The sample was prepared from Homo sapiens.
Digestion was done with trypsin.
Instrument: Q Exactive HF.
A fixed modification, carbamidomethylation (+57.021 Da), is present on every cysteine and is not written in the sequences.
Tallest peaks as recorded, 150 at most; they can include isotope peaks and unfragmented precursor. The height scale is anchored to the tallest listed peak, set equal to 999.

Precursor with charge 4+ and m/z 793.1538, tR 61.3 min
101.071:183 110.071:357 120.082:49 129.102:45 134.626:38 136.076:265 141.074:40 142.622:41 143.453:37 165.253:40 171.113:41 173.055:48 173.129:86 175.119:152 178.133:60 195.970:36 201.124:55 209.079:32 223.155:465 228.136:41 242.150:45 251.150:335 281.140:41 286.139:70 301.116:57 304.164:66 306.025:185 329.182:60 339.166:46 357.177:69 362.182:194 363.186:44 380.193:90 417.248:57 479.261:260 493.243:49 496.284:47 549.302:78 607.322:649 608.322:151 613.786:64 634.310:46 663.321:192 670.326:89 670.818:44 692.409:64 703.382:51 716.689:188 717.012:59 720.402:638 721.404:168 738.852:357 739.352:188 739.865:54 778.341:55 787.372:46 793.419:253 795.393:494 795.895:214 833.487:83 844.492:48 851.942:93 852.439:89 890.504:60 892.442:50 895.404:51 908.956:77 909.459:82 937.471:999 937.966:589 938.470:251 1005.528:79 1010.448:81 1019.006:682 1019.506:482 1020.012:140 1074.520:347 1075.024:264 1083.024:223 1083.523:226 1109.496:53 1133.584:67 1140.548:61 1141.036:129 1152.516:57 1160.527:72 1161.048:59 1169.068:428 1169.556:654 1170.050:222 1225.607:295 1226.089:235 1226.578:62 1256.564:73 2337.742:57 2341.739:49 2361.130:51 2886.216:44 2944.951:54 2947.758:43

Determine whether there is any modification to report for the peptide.
Negative.

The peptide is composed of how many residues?
The peptide is 26 residues long.

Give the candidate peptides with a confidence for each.
1. HIEVQILGDQYGNILHLYERDCSIQR, 99%

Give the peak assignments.
101.071 (Q immonium), 110.071 (H immonium), 136.076 (Y immonium), 171.113 (internal-LG), 173.055 (internal-GD), 173.129 (internal-SI-CO), 175.119 (y1), 201.124 (internal-SI), 223.155 (a2), 228.136 (internal-VQ), 242.150 (internal-QI), 251.150 (b2), 286.139 (internal-LGD), 301.116 (internal-GDQ), 304.164 (b5++), 329.182 (internal-SIQ), 339.166 (internal-EVQ-H2O), 357.177 (internal-EVQ), 362.182 (b3-H2O), 363.186 (b3-H2O M+1), 380.193 (b3), 417.248 (b7++), 479.261 (b4), 607.322 (b5), 608.322 (b5 M+1), 613.786 (y9++), 663.321 (y5), 670.326 (y10++), 692.409 (a6), 703.382 (b6-NH3), 720.402 (b6), 721.404 (b6 M+1), 738.852 (y11++), 739.352 (y11++ M+1), 778.341 (y6), 795.393 (y12++), 795.895 (y12++ M+1), 833.487 (b7), 851.942 (y13++), 852.439 (y13++ M+1), 890.504 (b8), 908.956 (y14++), 909.459 (y14++ M+1), 937.471 (y15++), 937.966 (y15++ M+1), 938.470 (y15++ M+2), 1005.528 (b9), 1019.006 (y16++), 1019.506 (y16++ M+1), 1020.012 (y16++ M+2), 1074.520 (y17-NH3++), 1075.024 (y17-NH3++ M+1), 1083.024 (y17++), 1083.523 (y17++ M+1), 1133.584 (b10), 1140.548 (y18++), 1160.527 (y19-NH3++), 1169.068 (y19++), 1225.607 (y20++)

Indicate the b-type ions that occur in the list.
b2, b3, b4, b5, b6, b7, b8, b9 and b10.